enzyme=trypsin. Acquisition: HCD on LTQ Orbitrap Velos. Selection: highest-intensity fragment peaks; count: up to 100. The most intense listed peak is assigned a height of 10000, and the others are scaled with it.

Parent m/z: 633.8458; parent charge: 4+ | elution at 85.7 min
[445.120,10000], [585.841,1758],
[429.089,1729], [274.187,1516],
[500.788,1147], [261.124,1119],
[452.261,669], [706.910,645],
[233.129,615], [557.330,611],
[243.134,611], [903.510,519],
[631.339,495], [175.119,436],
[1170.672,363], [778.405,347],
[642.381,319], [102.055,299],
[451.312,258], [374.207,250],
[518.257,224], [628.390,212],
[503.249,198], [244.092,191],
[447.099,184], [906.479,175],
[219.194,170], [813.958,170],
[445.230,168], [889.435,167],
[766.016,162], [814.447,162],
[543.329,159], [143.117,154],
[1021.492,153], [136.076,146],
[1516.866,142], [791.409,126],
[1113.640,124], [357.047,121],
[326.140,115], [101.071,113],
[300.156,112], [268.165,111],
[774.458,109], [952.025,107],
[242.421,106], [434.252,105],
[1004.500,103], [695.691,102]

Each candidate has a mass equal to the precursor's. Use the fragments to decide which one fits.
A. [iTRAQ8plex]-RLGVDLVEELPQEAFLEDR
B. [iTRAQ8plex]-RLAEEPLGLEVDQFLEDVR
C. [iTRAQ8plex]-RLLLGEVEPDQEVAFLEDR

Choose B, [iTRAQ8plex]-RLAEEPLGLEVDQFLEDVR.

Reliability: 99%
Fragment annotation: immonium Q 101.07 | immonium E 102.06 | y1 175.12 | int(PLG) 268.17 | y2 274.19 | int(GLE) 300.16 | y7-NH3 2+ 445.23 | b5 2+ 452.26 | b6 2+ 500.79 | y4 518.26 | b7 2+ 557.33 | b8 2+ 585.84 | y5 631.34 | b9 2+ 642.38 | b10 2+ 706.91 | y6 778.41 | b12 2+ 813.96 | b12 2+ isotope 814.45 | y7-NH3 889.44 | b5 903.51 | y7 906.48 | y8 1021.49 | b7 1113.64 | b8 1170.67